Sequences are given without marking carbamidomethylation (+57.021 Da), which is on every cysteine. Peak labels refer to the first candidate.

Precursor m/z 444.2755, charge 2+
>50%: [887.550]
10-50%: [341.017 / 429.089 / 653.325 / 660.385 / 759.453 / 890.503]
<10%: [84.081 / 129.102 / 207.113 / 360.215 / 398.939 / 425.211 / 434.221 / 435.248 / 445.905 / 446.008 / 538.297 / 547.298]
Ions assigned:
84.081 imm. K-17
434.221 y4
547.298 y5
660.385 y6
759.453 y7
887.550 p
Possible peptides:
  KVLIAGMR (prob. 50%)
  KVLLAGMR (prob. 50%)
I/L variants: identical fragment masses.
Measured neutral mass: 886.536 Da

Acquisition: Source organism: Pseudomonas fluorescens. The sample: material: cells; medium: BHI broth; time: 24 h growth; extract: whole-cell lysate, tryptic digest. Enzymatic digestion was performed using trypsin. Run on TripleTOF 6600.